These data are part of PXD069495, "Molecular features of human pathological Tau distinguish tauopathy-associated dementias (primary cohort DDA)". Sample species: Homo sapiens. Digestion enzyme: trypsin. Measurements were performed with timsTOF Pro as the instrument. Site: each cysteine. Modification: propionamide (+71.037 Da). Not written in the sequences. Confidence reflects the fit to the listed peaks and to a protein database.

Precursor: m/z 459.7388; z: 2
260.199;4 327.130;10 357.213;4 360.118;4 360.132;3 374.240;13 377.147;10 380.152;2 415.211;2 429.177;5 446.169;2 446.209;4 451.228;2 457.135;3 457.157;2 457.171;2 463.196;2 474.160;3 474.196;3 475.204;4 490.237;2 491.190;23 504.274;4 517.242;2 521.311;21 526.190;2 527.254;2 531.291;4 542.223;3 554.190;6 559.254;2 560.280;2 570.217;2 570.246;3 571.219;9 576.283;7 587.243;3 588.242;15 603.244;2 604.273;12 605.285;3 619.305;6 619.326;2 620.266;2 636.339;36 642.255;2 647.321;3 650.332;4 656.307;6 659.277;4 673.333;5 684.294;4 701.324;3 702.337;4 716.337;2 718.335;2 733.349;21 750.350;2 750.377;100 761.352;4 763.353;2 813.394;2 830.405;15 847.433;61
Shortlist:
  APNDFNLK, 0.99
Mods: none
Formula: C41H63N11O13
Monoisotopic mass: 917.4607 Da
Precursor error: +2.6 ppm
Cleavages seen: 6 of 7
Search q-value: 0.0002
What each peak is:
m/z 260.199: y2
m/z 327.130: PND internal
m/z 357.213: y3-17
m/z 374.240: y3
m/z 377.147: NDF internal
m/z 380.152: b4-18
m/z 415.211: y7-18^2
m/z 451.228: precursor-17^2
m/z 491.190: NDFN internal
m/z 504.274: y4-17
m/z 521.311: y4
m/z 588.242: PNDFN internal
m/z 619.305: y5-17
m/z 636.339: y5
m/z 642.255: b6-17
m/z 659.277: b6
m/z 701.324: PNDFNL internal
m/z 733.349: y6-17
m/z 750.377: y6
m/z 830.405: y7-17
m/z 847.433: y7